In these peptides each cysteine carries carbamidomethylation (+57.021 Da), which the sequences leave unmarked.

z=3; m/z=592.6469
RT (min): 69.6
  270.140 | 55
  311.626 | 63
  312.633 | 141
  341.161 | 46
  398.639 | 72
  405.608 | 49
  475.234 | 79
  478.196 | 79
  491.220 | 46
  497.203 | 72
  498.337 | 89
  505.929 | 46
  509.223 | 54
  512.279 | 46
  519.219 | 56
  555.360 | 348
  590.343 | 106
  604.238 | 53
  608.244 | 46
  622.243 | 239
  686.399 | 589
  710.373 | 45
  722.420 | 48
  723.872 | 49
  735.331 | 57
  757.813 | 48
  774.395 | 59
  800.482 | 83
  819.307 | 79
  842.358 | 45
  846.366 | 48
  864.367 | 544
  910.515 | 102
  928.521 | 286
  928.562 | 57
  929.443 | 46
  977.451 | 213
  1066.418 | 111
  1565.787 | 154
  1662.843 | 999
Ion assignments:
- y4, 498.337
- y5, 555.360
- y6, 686.399
- y8, 928.521
- y13, 1565.787
- y14, 1662.843
- b6, 735.331
- b8, 977.451
- y8-H2O, 910.515
- y12-NH3²⁺, 710.373
- y13-H2O²⁺, 774.395
- int PEEEH, 622.243
Matches:
1. LPEEEHLEIMGPIIR (99%)
Modifications: none | Formula: C79H130N20O24S | Monoisotopic mass: 1774.9288 Da | Error: -5.6 ppm | Cleavages seen: 8 of 14 | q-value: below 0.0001 | Measured neutral mass: 1774.919 Da

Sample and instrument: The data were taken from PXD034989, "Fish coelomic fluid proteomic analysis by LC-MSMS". Digest: trypsin. The measurements were made on timsTOF Pro.